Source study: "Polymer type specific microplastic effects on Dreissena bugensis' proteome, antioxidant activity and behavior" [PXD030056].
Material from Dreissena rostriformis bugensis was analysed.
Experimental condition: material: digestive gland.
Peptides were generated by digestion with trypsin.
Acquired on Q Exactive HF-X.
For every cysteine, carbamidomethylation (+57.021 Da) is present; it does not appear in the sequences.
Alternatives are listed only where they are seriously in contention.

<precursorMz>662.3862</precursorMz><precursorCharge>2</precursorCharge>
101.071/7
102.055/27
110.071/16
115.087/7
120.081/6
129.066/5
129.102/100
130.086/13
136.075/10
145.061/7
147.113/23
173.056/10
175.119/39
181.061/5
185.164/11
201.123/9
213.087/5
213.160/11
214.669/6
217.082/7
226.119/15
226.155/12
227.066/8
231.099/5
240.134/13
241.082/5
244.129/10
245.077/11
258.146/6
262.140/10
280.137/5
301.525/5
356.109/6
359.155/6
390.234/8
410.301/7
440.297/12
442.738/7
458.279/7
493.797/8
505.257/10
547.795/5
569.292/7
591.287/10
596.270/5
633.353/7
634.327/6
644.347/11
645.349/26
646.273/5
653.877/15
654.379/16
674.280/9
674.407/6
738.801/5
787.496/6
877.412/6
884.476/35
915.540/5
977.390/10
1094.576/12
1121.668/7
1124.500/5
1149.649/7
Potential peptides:
  VLARPHIQAYR (99%)
Molecular formula: C60H98N20O14 | Theoretical neutral mass: 1322.7571 Da | Precursor mass error: +0.5 ppm | Matched intensity: 33% | Bonds covered: 7 of 10 | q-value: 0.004 | Stretches of unproven order: V1-L2, A3-R4, P5-H6
Annotated peaks: 101.071 [imm. Q], 110.071 [imm. H], 136.075 [imm. Y], 175.119 [y1], 185.164 [a2], 213.160 [b2], 440.297 [b4], 442.738 [y7++], 458.279 [b8++], 493.797 [b9++], 547.795 [y9-NH3++], 653.877 [precursor-NH3++], 654.379 [precursor-NH3++ iso1], 674.407 [b6], 787.496 [b7], 884.476 [y7], 915.540 [b8], 1094.576 [y9-NH3], 1149.649 [b10]